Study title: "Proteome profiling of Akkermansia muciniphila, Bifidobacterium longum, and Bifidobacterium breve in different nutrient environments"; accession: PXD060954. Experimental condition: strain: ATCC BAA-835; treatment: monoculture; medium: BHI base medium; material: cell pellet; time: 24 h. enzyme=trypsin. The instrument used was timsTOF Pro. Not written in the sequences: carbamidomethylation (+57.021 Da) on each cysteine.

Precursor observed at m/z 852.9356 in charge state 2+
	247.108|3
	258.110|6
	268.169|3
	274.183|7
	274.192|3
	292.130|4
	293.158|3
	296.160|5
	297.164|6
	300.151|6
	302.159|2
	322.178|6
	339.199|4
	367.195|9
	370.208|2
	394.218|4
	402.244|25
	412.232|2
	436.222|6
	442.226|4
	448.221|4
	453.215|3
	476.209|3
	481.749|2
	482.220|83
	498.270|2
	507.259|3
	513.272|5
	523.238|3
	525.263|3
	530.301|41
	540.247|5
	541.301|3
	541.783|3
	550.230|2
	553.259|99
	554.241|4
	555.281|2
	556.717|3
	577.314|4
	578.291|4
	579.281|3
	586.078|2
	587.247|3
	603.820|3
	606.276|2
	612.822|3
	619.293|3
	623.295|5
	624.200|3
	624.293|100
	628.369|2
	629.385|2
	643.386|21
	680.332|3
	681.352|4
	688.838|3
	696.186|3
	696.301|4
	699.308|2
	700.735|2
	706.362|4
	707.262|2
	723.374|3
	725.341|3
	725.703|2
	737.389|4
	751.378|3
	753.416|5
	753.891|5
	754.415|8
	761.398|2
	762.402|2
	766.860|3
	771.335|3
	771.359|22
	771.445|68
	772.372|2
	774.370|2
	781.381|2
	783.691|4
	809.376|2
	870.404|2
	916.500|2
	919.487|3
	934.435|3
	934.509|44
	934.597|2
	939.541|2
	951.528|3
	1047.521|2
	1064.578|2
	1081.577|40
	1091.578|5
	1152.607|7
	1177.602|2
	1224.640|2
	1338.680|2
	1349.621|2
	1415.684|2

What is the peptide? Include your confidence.
[-17.0265]-QALADAAFYQLQQVR, near certain, 99%

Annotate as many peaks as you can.
y_2+ 274.18, y_3+ 402.24, y_4+ 530.30, y_5+ 643.39, y_6+ 771.45, y_7+ 934.51, y_8+ 1081.58, y_8++ 541.30, y_9+ 1152.61, y_11+ 1338.68, b_3+ 296.16, b_4+ 367.20, b_5+ 482.22, b_6+ 553.26, b_7+ 624.29, b_8+ 771.36, b_9+ 934.44, y_4-NH3+ 513.27, y_6-NH3+ 754.42, y_10-NH3++ 603.82, a_3+ 268.17, a_4+ 339.20, a_6+ 525.26, internal ADA 258.11, internal YQ 292.13, internal QLQ 370.21, internal AAFY 453.22

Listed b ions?
b3, b4, b5, b6, b7, b8 and b9.

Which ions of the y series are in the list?
y2, y3, y4, y5, y6, y7, y8, y9 and y11.

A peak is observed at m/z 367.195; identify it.
The peak at m/z 367.195 is assigned to b_4+, which represents the first 4 residues (QALA), charge 1+.